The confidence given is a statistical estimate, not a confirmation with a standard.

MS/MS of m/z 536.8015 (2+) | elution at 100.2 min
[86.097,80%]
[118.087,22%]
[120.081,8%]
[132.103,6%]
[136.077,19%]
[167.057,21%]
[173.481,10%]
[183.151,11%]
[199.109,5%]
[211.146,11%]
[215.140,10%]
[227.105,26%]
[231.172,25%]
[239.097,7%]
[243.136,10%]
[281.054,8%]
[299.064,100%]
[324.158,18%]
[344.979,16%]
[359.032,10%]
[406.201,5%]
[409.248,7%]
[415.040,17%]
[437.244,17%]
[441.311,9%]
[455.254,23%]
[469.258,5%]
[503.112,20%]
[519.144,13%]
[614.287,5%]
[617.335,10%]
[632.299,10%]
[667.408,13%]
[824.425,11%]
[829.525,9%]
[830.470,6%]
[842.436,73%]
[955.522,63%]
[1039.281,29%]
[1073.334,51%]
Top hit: ELYPEPLLV, confident, 99%
Modified residues: none | Formula: C52H81N9O15 | Precursor error: +3.0 ppm | Protein match: Hyccin (HYCC1, Q9BYI3) | Species: Homo sapiens | Measured neutral mass: 1071.588 Da | Residues the ladder does not order: E1-L2, P4-E5, P6-L7
Interpreted peaks: 118.09 = y1, 231.17 = y2, 441.31 = y4, 667.41 = y6, 830.47 = y7, 243.14 = b2, 406.20 = b3, 632.30 = b5, 842.44 = b7, 955.52 = b8, 614.29 = b5-H2O, 824.43 = b7-H2O, 215.14 = a2, 183.15 = int. PL-CO, 199.11 = int. PE-CO, 211.15 = int. PL, 227.11 = int. PE, 324.16 = int. PEP, 437.24 = int. PEPL, 86.10 = imm. L/I, 136.08 = imm. Y

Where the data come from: This one is from Homo sapiens. Conditions of this sample: run type: fraction series; strain: SK-N-MC expressing HLA-A*02:01; material: cells; health: Ewing sarcoma; treatment: untreated; extract: HLA class I peptides (bb7.2 immunoprecipitation); fraction: 2. Protease treatment was omitted before the peptides were measured. Instrument: Orbitrap Fusion.